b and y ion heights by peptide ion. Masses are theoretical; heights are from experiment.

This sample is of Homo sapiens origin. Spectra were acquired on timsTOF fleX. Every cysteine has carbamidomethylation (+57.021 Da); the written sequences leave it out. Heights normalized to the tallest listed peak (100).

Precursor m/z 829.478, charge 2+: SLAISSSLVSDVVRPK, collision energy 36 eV
272.1605|100 = b(3); 646.3406|50 = b(7); 800.4625|60 = y(7); 858.4931|66 = b(9); 899.5309|84 = y(8)
1012.6149|57 = y(9); 1414.7900|30 = b(14)

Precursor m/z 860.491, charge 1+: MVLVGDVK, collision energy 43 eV
344.2002|50 = b(3); 418.2296|100 = y(4); 443.2686|62 = b(4); 517.2980|44 = y(5); 615.3171|51 = b(6)
630.3821|48 = y(6); 714.3855|48 = b(7)

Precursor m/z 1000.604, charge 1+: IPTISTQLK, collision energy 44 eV
388.2554|100 = y(3); 576.3351|99 = y(5); 689.4192|40 = y(6); 741.4141|57 = b(7); 790.4669|40 = y(7)
854.4982|82 = b(8); 887.5197|83 = y(8)

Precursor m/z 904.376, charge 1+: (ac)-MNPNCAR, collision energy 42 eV
499.1969|100 = b(4); 617.2824|68 = y(5); 730.2647|37 = b(6); 731.3253|89 = y(6)

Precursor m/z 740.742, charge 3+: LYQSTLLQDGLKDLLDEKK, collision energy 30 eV
277.1547|50 = b(2); 404.2504|18 = y(3); 405.2133|69 = b(3); 492.2453|39 = b(4); 519.2773|10 = y(4)
579.8401|23 = y(10)²⁺; 593.2930|29 = b(5); 632.3614|16 = y(5); 637.3535|30 = y(11)²⁺; 701.3828|65 = y(12)²⁺
706.3770|37 = b(6); 745.4454|25 = y(6); 757.9249|81 = y(13)²⁺; 814.4669|45 = y(14)²⁺; 819.4611|20 = b(7)
860.4724|23 = y(7); 864.9907|50 = y(15)²⁺; 908.5068|75 = y(16)²⁺; 908.9882|30 = b(16)²⁺; 947.5197|28 = b(8)
972.5360|100 = y(17)²⁺; 973.5095|23 = b(17)²⁺; 988.5673|23 = y(8); 1037.5570|26 = b(18)²⁺; 1054.0677|32 = y(18)²⁺
1158.6729|8 = y(10); 1401.7584|13 = y(12)

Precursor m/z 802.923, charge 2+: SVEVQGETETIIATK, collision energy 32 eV
248.1605|29 = y(2); 316.1503|63 = b(3); 319.1976|41 = y(3); 415.2187|100 = b(4); 432.2816|29 = y(4)
543.2773|57 = b(5); 545.3657|23 = y(5); 600.2988|42 = b(6); 646.4134|47 = y(6); 729.3414|33 = b(7)
775.4560|46 = y(7); 830.3890|27 = b(8); 876.5037|45 = y(8); 959.4316|25 = b(9); 1005.5463|19 = y(9)
1060.4794|22 = b(10); 1062.5677|87 = y(10); 1173.5634|6 = b(11); 1190.6263|42 = y(11); 1286.6475|19 = b(12)
1289.6947|18 = y(12); 1418.7373|17 = y(13)

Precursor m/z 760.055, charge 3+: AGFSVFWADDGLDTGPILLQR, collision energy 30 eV
276.1343|21 = b(3); 303.1775|23 = y(2); 363.1663|26 = b(4); 370.2449|100 = y(6)²⁺; 398.7556|41 = y(7)²⁺
416.2616|18 = y(3); 449.2794|34 = y(8)²⁺; 462.2347|25 = b(5); 506.7929|41 = y(9)²⁺; 529.3456|23 = y(4)
609.3031|22 = b(6); 642.4297|20 = y(5); 739.4825|65 = y(6); 742.3912|25 = y(14)²⁺; 795.3824|20 = b(7)
796.5040|23 = y(7); 835.4308|26 = y(15)²⁺; 866.4196|31 = b(8); 897.5516|27 = y(8); 908.9650|33 = y(16)²⁺
1012.5786|24 = y(9); 1096.4734|8 = b(10); 1153.4949|4 = b(11); 1381.6060|8 = b(13); 1412.7380|27 = y(13)

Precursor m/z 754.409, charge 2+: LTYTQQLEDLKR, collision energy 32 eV
303.2139|49 = y(2); 378.2024|64 = b(3); 416.2980|13 = y(3); 479.2500|45 = b(4); 531.3250|34 = y(4)
607.3086|65 = b(5); 660.3675|51 = y(5); 735.3672|87 = b(6); 773.4516|63 = y(6); 848.4512|69 = b(7)
901.5101|100 = y(7); 977.4938|31 = b(8); 1029.5687|53 = y(8); 1092.5208|23 = b(9); 1130.6165|40 = y(9)
1205.6049|36 = b(10); 1293.6797|53 = y(10); 1333.6998|30 = b(11); 1394.7274|39 = y(11)

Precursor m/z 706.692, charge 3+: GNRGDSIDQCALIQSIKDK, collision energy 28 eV
390.2347|52 = y(3); 416.2504|88 = y(7)²⁺; 472.7924|100 = y(8)²⁺; 588.3263|47 = y(10)²⁺; 590.3508|42 = y(5)
644.2910|40 = b(12)²⁺; 700.3373|99 = b(7); 700.8330|70 = b(13)²⁺; 709.8690|62 = y(12)²⁺; 718.4094|43 = y(6)
815.3642|58 = b(8); 831.4935|70 = y(7); 943.4228|73 = b(9); 944.5775|100 = y(8); 986.4813|59 = b(18)²⁺
1015.6146|20 = y(9); 1174.4906|22 = b(11); 1287.5746|17 = b(12)

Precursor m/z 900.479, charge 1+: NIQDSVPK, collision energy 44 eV
430.2660|100 = y(4); 471.2198|74 = b(4); 558.2518|39 = b(5); 657.3203|67 = b(6); 754.3730|91 = b(7)
786.4356|41 = y(7)